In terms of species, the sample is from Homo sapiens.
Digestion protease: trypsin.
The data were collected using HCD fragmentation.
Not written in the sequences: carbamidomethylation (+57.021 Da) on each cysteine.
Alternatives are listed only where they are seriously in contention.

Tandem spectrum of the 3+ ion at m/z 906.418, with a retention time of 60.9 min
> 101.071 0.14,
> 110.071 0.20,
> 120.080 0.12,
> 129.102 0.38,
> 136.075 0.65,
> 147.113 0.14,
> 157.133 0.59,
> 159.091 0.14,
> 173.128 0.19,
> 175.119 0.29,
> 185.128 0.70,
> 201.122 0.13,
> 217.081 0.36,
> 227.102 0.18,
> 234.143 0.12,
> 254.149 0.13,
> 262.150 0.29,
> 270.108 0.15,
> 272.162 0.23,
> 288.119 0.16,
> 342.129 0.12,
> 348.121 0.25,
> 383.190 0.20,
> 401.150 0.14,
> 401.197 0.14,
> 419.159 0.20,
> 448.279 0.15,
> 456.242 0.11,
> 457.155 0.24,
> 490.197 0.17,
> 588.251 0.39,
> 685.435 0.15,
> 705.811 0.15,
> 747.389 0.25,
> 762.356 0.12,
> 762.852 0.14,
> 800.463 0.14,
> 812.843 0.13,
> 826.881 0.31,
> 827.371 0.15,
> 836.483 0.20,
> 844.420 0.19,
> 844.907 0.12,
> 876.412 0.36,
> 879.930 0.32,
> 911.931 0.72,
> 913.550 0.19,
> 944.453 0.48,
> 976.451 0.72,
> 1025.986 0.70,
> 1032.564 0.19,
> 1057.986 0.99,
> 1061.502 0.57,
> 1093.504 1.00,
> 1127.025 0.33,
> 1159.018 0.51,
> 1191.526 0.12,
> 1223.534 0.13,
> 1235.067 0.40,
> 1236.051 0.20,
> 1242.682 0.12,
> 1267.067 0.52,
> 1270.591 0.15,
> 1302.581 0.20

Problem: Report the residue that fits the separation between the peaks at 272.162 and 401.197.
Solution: The step is 129.035; glutamate (E) has residue mass 129.043 and matches it.

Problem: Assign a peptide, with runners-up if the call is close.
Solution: IASEMAYEAVELTAAEM(+15.99)RGTGEESR (very strong, 99%)

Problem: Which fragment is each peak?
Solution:
136.08: imm. Y
157.13: a_2
175.12: y_1
185.13: b_2
217.08: SE internal
254.15: b_3-H2O
262.15: y_2
270.11: ASE-H2O internal
272.16: b_3
288.12: ASE internal
348.12: SEM internal
383.19: b_4-H2O
401.20: b_4
419.16: ASEM internal
705.81: y_13(2+)
762.36: y_14(2+)
762.85: y_14(2+) 13C
826.88: y_15(2+)
876.41: y_16(2+)
879.93: y_17-CH4SO(2+)
911.93: y_17(2+)
944.45: y_18-CH4SO(2+)
976.45: y_18(2+)
1025.99: y_19-CH4SO(2+)
1057.99: y_19(2+)
1061.50: y_20-CH4SO(2+)
1093.50: y_20(2+)
1127.03: y_21-CH4SO(2+)
1159.02: y_21(2+)
1223.53: y_22(2+)
1235.07: y_23-CH4SO(2+)
1267.07: y_23(2+)
1302.58: y_24(2+)

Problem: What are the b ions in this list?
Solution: b2, b3 and b4.

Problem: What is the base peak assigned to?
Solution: m/z 1093.504 is y_20(2+): the last 20 residues (AYEAVELTAAEMRGTGEESR), charge 2+.